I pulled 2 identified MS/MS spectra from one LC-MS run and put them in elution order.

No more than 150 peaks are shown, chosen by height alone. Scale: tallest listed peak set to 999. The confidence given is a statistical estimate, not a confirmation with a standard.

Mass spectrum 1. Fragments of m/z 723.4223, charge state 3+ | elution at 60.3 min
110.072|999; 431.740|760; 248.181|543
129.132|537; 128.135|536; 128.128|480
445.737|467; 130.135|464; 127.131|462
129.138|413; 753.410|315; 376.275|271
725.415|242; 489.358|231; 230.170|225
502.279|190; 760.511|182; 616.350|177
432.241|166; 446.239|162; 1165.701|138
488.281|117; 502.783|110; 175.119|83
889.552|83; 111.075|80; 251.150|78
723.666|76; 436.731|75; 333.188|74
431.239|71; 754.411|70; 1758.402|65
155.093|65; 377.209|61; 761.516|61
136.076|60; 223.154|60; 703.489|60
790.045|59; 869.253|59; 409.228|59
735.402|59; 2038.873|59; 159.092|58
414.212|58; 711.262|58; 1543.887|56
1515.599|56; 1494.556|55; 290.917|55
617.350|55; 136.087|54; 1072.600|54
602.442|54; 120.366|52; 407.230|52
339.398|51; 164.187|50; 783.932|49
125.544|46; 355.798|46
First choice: [TMT6plex]-ALSDHHIYLEGTLLK[TMT6plex], 0.99
Formula: C94[13C]8H164N22[15N]2O27; Intensity explained: 71%; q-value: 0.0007
Fragment annotation: 376.275 -> y1, 489.358 -> y2, 602.442 -> y3, 703.489 -> y4, 760.511 -> y5, 889.552 -> y6, 1165.701 -> y8, 616.350 -> b4, 753.410 -> b5, 377.209 -> b5++, 445.737 -> b6++, 502.279 -> b7++, 735.402 -> b5-H2O, 436.731 -> b6-H2O++, 725.415 -> a5, 223.154 -> HI-CO internal, 251.150 -> HI internal, 414.212 -> HIY internal, 110.072 -> immonium H, 136.076 -> immonium Y, 230.170 -> whole tag, 127.131 -> reporter ion, 128.128 -> reporter ion, 128.135 -> reporter ion, 129.132 -> reporter ion, 129.138 -> reporter ion, 130.135 -> reporter ion, 111.075 -> immonium H M+1, 446.239 -> b6++ M+1, 502.783 -> b7++ M+1, 617.350 -> b4 M+1, 754.411 -> b5 M+1, 761.516 -> y5 M+1

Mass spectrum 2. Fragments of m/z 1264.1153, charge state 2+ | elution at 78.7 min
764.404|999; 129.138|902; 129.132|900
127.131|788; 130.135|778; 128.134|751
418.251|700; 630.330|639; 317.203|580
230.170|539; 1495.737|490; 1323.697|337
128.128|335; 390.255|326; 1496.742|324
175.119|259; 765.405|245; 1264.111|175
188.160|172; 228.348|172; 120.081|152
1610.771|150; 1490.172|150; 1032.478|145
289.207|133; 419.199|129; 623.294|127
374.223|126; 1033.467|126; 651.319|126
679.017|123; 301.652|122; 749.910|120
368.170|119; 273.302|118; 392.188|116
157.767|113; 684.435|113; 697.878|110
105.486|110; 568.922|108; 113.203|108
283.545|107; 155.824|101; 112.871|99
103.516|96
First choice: [TMT6plex]-STPDGTEN[Deamidated]GDFLALDLGGTNFR, 0.90
Formula: C106[13C]4H168N27[15N]O40; Intensity explained: 80%
Fragment annotation: 175.119 -> y1, 651.319 -> y6, 764.404 -> y7, 1323.697 -> y12, 1495.737 -> y14, 1610.771 -> y15, 317.203 -> b1, 418.251 -> b2, 630.330 -> b4, 1032.478 -> b8, 419.199 -> y3-NH3, 289.207 -> a1, 390.255 -> a2, 1264.111 -> parent++, 120.081 -> immonium F, 230.170 -> whole tag, 127.131 -> reporter ion, 128.128 -> reporter ion, 128.134 -> reporter ion, 129.132 -> reporter ion, 129.138 -> reporter ion, 130.135 -> reporter ion, 765.405 -> y7 M+1, 1496.742 -> y14 M+1

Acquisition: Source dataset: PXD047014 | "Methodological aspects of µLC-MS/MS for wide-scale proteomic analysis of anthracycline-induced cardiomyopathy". Sample origin: Oryctolagus cuniculus. The sample: strain: New Zealand White; material: left ventricular myocardium; tmt channels: daunorubicin-treated and saline control, 3 animals each. Peptides were produced with trypsin as the protease. Fragment spectra were generated by HCD and measured on Q Exactive.